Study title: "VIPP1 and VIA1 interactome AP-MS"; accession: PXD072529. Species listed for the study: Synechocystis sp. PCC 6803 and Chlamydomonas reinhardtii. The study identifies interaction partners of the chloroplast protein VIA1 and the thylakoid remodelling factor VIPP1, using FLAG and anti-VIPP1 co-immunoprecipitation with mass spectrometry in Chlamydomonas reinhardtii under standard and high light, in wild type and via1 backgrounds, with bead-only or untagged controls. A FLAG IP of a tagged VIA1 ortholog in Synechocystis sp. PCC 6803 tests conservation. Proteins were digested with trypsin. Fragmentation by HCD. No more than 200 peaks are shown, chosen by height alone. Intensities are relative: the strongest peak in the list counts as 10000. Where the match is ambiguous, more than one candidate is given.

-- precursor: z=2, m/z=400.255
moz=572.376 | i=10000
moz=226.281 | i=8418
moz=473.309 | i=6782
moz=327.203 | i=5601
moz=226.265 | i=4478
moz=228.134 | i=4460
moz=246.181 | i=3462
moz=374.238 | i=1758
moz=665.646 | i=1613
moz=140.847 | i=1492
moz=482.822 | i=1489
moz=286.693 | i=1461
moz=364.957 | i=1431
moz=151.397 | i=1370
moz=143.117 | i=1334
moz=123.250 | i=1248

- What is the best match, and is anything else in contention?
  GGIVVQVK
Confidence: firm, 99%

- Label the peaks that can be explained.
  228.134	b3
246.181	y2
286.693	y5++
327.203	b4
374.238	y3
473.309	y4
572.376	y5

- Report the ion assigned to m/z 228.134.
  m/z 228.134 = b3; the first 3 residues (GGI), charge 1+.

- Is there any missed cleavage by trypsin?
  Zero missed sites.

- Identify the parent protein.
  E1 ubiquitin-activating enzyme (CHLRE_09g386400v5, A8J1C1, Chlamydomonas reinhardtii), residues 276 to 283.

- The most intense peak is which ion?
  What appears at m/z 572.376 is y5, namely the last 5 residues (VVQVK), charge 1+.